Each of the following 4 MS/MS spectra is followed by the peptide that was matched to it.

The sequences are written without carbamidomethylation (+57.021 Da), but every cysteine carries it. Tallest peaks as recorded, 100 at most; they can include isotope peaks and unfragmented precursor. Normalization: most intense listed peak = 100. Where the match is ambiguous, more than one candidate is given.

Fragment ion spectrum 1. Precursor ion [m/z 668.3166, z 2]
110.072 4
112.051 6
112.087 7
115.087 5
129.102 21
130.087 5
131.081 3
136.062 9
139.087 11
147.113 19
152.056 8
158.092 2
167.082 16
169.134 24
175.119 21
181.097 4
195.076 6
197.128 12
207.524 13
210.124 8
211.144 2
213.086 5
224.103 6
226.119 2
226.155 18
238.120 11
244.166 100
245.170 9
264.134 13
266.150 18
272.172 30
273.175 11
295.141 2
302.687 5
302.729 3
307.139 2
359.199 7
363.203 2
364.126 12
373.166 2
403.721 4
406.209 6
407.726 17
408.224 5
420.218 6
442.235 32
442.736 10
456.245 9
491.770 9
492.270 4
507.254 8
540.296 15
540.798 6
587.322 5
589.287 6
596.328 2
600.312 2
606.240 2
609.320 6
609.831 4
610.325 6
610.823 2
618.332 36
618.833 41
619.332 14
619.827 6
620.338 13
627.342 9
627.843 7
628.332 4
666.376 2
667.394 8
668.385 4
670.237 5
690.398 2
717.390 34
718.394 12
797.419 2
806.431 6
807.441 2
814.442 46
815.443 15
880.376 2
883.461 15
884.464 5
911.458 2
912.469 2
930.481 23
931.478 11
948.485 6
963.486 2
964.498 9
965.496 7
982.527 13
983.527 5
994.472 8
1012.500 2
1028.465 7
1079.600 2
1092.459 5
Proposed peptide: GTPVS[+79.9663]PPLSSTGR (99%)
Identified fragments:
- y1, 175.12
- y4, 420.22
- y5, 507.25
- y7, 717.39
- y7++, 359.20
- y8, 814.44
- y8++, 407.73
- y11++, 589.29
- y1-NH3, 158.09
- y8-NH3, 797.42
- y9-H3PO4, 883.46
- y9-H3PO4++, 442.24
- y10-H3PO4, 982.53
- y10-H3PO4++, 491.77
- y11-H3PO4++, 540.30
- b3-H2O, 238.12
- b7-H3PO4, 618.33
- a2, 131.08
- int(PVS[+79.9663]), 364.13
- imm. R-NH3, 112.09
- y8++ isotope, 408.22
- y9-H3PO4++ isotope, 442.74
- y10-H3PO4++ isotope, 492.27
- y11-H3PO4++ isotope, 540.80
- b7-H3PO4 isotope, 619.33
- y7 isotope, 718.39
- y8 isotope, 815.44
- y9-H3PO4 isotope, 884.46
- y10-H3PO4 isotope, 983.53

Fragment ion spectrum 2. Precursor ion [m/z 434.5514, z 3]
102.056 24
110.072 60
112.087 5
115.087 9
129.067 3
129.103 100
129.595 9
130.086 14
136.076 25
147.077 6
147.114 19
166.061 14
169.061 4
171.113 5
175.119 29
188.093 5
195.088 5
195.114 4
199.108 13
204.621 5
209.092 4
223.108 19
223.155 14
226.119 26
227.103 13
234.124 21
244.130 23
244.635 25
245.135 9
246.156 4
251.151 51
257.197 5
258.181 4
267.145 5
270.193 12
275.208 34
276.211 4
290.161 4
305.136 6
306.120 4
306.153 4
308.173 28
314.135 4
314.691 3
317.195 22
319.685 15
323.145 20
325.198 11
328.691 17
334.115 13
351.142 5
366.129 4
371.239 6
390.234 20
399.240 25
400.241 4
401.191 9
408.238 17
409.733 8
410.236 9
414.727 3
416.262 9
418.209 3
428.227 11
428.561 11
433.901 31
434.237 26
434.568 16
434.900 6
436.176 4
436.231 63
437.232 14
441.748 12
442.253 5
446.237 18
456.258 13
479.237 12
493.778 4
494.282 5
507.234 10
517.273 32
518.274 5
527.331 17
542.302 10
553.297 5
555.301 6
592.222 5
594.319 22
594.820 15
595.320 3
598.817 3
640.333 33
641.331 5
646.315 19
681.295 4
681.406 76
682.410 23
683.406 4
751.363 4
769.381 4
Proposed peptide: LHGQPESYDKK (90%)
Identified fragments:
- y1, 147.11
- y2, 275.21
- y3, 390.23
- y4, 553.30
- y5, 640.33
- y6, 769.38
- b2, 251.15
- b3, 308.17
- b4, 436.23
- b5++, 267.15
- y1-H2O, 129.10
- y1-NH3, 130.09
- y2-H2O, 257.20
- y2-NH3, 258.18
- y2-NH3++, 129.60
- y6-H2O, 751.36
- b3-H2O, 290.16
- a2, 223.16
- a4, 408.24
- int(PES), 314.14
- int(HGQ), 323.15
- int(SYD), 366.13
- imm. E, 102.06
- imm. H, 110.07
- imm. Y, 136.08
- y2 isotope, 276.21
- b4 isotope, 437.23
- y5 isotope, 641.33

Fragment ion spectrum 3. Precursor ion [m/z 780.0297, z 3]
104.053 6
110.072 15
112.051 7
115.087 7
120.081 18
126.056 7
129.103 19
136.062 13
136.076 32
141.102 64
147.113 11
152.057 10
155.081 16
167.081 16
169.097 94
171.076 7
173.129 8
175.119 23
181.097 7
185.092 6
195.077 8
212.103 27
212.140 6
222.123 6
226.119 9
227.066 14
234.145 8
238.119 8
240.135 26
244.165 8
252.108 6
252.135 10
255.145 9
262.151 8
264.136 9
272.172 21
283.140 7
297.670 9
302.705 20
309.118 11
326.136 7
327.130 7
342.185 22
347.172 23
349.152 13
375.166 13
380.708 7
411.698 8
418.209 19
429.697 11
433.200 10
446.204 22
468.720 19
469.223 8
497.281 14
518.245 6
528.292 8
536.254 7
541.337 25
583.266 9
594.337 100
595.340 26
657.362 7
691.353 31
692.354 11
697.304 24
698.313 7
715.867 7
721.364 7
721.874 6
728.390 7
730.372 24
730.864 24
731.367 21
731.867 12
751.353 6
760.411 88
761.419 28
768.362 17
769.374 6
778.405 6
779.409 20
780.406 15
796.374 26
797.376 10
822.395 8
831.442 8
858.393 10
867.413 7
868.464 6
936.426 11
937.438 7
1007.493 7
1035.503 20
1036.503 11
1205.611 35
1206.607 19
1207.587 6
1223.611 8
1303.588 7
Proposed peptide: APAPYGQHNVPGGYAPS[+79.9663]PPQPR (99%)
Identified fragments:
- y1, 175.12
- y2, 272.17
- y4, 497.28
- y5, 594.34
- y5++, 297.67
- y7, 858.39
- y7++, 429.70
- y12, 1303.59
- b2, 169.10
- b3, 240.14
- b8, 822.40
- b8++, 411.70
- b9, 936.43
- b9++, 468.72
- b10, 1035.50
- b10++, 518.25
- y2-NH3, 255.15
- y7-H3PO4, 760.41
- y7-H3PO4++, 380.71
- y8-H3PO4, 831.44
- y12-H3PO4, 1205.61
- y15-H3PO4++, 778.41
- b3-H2O, 222.12
- a2, 141.10
- a3, 212.14
- int(PG), 155.08
- int(PGG), 212.10
- int(PQ), 226.12
- int(HN), 252.11
- int(YGQ), 349.15
- int(PGGY), 375.17
- int(PYGQ), 446.20
- int(PYGQH), 583.27
- int(PYGQHN), 697.30
- imm. H, 110.07
- imm. Y, 136.08
- b9++ isotope, 469.22
- y5 isotope, 595.34
- int(PYGQHN) isotope, 698.31
- y7-H3PO4 isotope, 761.42
- b10 isotope, 1036.50
- y12-H3PO4 isotope, 1206.61

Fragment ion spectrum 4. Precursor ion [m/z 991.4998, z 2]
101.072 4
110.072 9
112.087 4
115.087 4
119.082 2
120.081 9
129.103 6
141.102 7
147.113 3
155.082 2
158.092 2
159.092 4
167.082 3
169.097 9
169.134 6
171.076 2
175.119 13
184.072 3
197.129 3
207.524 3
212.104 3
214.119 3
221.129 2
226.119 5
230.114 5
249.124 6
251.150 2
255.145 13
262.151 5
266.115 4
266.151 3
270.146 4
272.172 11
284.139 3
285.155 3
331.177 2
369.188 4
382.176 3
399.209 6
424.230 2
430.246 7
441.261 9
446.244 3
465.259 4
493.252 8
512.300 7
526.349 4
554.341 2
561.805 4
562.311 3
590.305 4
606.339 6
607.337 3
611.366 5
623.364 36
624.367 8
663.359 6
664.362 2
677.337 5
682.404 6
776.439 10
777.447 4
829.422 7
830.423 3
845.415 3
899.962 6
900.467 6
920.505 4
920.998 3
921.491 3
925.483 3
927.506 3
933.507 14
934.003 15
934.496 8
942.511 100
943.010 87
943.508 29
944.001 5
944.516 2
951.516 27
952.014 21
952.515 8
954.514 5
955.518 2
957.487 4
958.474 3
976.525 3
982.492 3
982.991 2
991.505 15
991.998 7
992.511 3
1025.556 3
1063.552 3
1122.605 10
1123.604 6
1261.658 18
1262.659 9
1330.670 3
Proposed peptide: LGGGRIS[+79.9663]PTSSIVSGFNPR (98%)
Identified fragments:
- y1, 175.12
- y2, 272.17
- y5, 590.31
- y6, 677.34
- y9, 976.53
- y10, 1063.55
- y12, 1261.66
- b4, 285.16
- b5, 441.26
- b6, 554.34
- y1-NH3, 158.09
- y2-NH3, 255.15
- y3-NH3, 369.19
- y13-H3PO4, 1330.67
- b5-NH3, 424.23
- b7-H3PO4, 623.36
- a6, 526.35
- precursor-H3PO4++, 942.51
- precursor-H2O++, 982.49
- int(NP), 212.10
- imm. R-NH3, 112.09
- imm. F, 120.08
- b7-H3PO4 isotope, 624.37
- precursor-H3PO4++ isotope, 943.01
- precursor-H3PO4++ 2nd isotope, 943.51
- precursor-H2O++ isotope, 982.99
- y12 isotope, 1262.66

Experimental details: Species of origin: Neurospora crassa. The sample was digested using trypsin. MS instrument: Q Exactive.